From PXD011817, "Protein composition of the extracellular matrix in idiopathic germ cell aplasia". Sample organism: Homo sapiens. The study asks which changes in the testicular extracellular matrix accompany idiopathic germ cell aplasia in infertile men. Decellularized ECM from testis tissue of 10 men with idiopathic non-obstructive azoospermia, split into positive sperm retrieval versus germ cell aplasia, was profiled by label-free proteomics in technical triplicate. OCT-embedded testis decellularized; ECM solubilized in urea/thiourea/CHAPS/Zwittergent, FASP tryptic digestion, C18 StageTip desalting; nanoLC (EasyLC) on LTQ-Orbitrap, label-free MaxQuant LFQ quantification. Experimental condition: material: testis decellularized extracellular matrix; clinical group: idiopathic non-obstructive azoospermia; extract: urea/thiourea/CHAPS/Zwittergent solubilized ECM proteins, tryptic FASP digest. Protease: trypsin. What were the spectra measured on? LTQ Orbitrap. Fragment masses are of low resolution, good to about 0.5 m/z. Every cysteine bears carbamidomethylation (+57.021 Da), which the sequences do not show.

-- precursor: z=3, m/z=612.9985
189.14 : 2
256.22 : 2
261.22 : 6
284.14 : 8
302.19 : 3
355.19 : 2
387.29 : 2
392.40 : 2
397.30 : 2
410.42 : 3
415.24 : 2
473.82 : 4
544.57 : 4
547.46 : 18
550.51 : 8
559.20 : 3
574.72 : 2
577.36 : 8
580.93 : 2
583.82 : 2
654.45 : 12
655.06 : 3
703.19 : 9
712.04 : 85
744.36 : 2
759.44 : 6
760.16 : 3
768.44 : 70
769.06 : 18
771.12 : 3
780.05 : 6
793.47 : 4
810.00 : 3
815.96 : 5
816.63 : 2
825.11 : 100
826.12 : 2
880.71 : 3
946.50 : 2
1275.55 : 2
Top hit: STLIDTLFNTNLKDNK, probability 90%
Modified residues: none; Cleavages seen: 7 of 15; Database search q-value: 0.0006; Source protein: Septin-14 (SEPTIN14, Q6ZU15); Observed mass: 1835.974 Da
Ion assignments:
189.14 : 2 = b2+
256.22 : 2 = ?
261.22 : 6 = y2+
284.14 : 8 = b3-H2O+
302.19 : 3 = b3+
355.19 : 2 = ?
387.29 : 2 = a4+
392.40 : 2 = ?
397.30 : 2 = ?
410.42 : 3 = ?
415.24 : 2 = b4+
473.82 : 4 = y8++
544.57 : 4 = ?
547.46 : 18 = y9++
550.51 : 8 = y14+++
559.20 : 3 = ?
574.72 : 2 = ?
577.36 : 8 = ?
580.93 : 2 = ?
583.82 : 2 = ?
654.45 : 12 = y11++
655.06 : 3 = ?
703.19 : 9 = y12-H2O++ or y12-NH3++
712.04 : 85 = y12++
744.36 : 2 = b7+
759.44 : 6 = y13-H2O++
760.16 : 3 = ?
768.44 : 70 = y13++
769.06 : 18 = ?
771.12 : 3 = ?
780.05 : 6 = b14-H2O++
793.47 : 4 = ?
810.00 : 3 = ?
815.96 : 5 = y14-H2O++
816.63 : 2 = ?
825.11 : 100 = y14++
826.12 : 2 = ?
880.71 : 3 = ?
946.50 : 2 = y8+
1275.55 : 2 = ?